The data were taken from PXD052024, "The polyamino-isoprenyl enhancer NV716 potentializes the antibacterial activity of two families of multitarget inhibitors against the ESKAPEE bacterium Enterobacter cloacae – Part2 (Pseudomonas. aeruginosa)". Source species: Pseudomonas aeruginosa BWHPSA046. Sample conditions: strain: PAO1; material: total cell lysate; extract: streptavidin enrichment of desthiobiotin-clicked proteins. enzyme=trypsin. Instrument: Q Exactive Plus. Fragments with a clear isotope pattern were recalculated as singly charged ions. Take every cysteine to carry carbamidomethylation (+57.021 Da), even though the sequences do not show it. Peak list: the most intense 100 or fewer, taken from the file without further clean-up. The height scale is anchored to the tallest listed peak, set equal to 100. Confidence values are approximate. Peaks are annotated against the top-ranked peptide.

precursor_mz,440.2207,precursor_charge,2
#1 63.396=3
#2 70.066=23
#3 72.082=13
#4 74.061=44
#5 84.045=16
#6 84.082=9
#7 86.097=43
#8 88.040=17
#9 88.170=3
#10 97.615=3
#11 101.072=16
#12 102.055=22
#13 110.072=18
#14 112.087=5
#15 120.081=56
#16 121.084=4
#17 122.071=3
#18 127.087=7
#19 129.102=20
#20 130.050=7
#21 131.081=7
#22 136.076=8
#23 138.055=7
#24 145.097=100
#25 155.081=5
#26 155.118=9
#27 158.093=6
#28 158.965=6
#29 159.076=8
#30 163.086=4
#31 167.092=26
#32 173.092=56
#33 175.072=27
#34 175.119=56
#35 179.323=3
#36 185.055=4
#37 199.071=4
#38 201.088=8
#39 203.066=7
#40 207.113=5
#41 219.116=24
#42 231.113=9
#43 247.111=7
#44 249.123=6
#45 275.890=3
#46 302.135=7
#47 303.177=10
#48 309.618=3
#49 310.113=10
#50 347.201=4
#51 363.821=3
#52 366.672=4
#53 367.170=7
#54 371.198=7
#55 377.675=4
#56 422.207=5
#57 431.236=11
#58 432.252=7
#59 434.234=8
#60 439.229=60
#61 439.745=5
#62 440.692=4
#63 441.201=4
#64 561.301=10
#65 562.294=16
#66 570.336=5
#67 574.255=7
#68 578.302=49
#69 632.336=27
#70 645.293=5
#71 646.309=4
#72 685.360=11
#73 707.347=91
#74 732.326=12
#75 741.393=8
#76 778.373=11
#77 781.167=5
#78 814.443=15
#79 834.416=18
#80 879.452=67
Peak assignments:
175.119 → y1
303.177 → y2
431.236 → y3
578.302 → y4
707.347 → y5
173.092 → b2
302.135 → b3
158.093 → y1-NH3
155.081 → b2-H2O
74.061 → a1
145.097 → a2
201.088 → internal AE
84.045 → immonium E-H2O
101.072 → immonium Q
102.055 → immonium E
112.087 → immonium R-NH3
120.081 → immonium F
121.084 → immonium F+i
Sequences that fit:
* TAEFQQR	0.99
Molecular formula: C37H58N12O13 | Backbone bonds with an ion: 5 of 6 | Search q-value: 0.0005 | Protein match: Protein translocase subunit SecA (secA, Q9LCT3) | Position in protein: 47-53